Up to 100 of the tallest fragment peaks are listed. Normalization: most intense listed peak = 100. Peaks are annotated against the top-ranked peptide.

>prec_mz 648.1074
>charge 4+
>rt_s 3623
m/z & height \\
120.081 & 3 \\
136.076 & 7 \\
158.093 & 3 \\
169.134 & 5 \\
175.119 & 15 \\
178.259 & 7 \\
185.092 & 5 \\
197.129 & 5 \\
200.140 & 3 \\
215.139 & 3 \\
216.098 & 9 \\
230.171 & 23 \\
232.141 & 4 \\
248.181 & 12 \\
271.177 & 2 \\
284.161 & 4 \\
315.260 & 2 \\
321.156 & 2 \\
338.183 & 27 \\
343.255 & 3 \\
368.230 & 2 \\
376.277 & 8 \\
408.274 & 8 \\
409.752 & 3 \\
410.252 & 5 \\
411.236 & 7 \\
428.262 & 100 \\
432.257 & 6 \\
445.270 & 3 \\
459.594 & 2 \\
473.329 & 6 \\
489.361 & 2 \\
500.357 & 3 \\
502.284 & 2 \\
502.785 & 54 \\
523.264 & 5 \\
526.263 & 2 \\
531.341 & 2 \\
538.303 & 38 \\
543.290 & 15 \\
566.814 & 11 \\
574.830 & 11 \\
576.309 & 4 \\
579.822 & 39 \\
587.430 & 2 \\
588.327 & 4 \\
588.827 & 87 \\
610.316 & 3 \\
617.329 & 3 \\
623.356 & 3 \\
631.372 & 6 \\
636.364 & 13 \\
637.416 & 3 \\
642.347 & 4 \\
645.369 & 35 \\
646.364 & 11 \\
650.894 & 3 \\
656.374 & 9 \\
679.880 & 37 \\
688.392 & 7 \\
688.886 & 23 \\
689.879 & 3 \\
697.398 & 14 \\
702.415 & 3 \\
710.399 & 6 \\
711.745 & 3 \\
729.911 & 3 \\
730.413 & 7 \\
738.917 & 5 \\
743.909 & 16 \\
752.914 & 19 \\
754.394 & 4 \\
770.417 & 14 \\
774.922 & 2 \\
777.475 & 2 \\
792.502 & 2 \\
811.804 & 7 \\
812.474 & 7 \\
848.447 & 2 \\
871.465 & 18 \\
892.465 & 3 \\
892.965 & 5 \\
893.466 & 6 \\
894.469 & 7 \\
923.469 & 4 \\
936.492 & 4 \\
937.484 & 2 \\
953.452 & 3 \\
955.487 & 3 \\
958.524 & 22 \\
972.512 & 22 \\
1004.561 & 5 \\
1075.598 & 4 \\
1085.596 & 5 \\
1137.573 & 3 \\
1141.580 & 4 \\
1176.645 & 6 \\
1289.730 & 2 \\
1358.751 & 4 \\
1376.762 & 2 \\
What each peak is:
| m/z | ion |
|---|---|
| 175.119 | y1 |
| 232.141 | y2 |
| 428.262 | y4 |
| 543.290 | y5 |
| 656.374 | y6 |
| 770.417 | y7 |
| 871.465 | y8 |
| 972.512 | y9 |
| 1085.596 | y10 |
| 587.430 | b1 |
| 409.752 | b3^2 |
| 445.270 | b4^2 |
| 1004.561 | b5 |
| 502.785 | b5^2 |
| 1075.598 | b6 |
| 538.303 | b6^2 |
| 1176.645 | b7 |
| 588.827 | b7^2 |
| 1289.730 | b8 |
| 645.369 | b8^2 |
| 1376.762 | b9 |
| 688.886 | b9^2 |
| 752.914 | b10^2 |
| 158.093 | y1-17 |
| 410.252 | y4-18 |
| 411.236 | y4-17 |
| 526.263 | y5-17 |
| 955.487 | y9-17 |
| 579.822 | b7-18^2 |
| 636.364 | b8-18^2 |
| 1358.751 | b9-18 |
| 679.880 | b9-18^2 |
| 743.909 | b10-18^2 |
| 958.524 | b14-18^2 |
| 169.134 | internal PV-28 |
| 197.129 | internal PV |
| 215.139 | internal TL |
| 216.098 | internal SQ |
| 230.171 | tag ion |
Possible peptides:
1. [+229.1629]-K[+229.1629]AC[+57.0215]ADATLSQITTNIDPVGR, 99%
Modifications: a TMT 6/10/11-plex tag on the N-terminus, a TMT 6/10/11-plex tag on K1 and carbamidomethylation on C3; Calculated monoisotopic mass: 2588.3998 Da; Backbone bonds with an ion: 17 of 19; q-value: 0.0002; From protein: Guanine nucleotide binding protein (G protein), beta 1 (Gnb1, G3I1X8); Residues: 23-42; Protein's organism: Cricetulus griseus; Stretches of unproven order: A2-C3, P17-V18

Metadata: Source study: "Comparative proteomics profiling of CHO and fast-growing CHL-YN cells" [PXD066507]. The sample was taken from Cricetulus griseus. Experimental condition: tmt channels: CHO-K1-IgG cells, CHL-YN-IgG cells, lung tissue (triplicates); fraction: 12. Enzymatic digestion was performed using trypsin. The instrument was Orbitrap Fusion Lumos, and the fragmentation method was HCD.